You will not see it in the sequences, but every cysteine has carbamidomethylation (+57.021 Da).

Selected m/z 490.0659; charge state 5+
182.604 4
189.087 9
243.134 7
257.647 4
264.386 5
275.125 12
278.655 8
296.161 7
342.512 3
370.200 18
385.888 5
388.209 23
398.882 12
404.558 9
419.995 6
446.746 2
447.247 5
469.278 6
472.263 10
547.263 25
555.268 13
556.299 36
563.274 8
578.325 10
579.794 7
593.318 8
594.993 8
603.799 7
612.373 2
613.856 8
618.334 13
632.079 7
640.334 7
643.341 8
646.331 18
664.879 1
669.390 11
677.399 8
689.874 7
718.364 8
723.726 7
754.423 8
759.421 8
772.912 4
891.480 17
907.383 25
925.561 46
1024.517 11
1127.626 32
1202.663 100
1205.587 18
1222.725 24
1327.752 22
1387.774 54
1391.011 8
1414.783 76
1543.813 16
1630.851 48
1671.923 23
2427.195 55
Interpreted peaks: 925.561 (y_8), 1127.626 (y_10), 613.856 (y_11²⁺), 1327.752 (y_12), 1414.783 (y_13), 472.263 (y_13³⁺), 1543.813 (y_14), 1630.851 (y_15), 593.318 (y_16³⁺), 275.125 (b_2), 388.209 (b_3), 243.134 (b_4²⁺), 556.299 (b_5), 278.655 (b_5²⁺), 669.390 (b_6), 370.200 (b_3-H2O)
Best candidate: HHIPAIFSESTVSDKPARQVAR
Estimated confidence: firm, 98%
Modified residues: none
Calculated monoisotopic mass: 2445.2877 Da
Intensity explained: 39%
Measured neutral mass: 2445.293 Da

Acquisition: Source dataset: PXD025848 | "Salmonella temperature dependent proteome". This one is from Salmonella enterica subsp. enterica serovar Typhimurium str. 14028S. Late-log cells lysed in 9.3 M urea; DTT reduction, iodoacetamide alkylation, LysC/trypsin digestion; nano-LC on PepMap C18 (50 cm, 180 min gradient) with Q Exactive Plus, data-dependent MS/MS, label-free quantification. Cleavage enzyme: trypsin.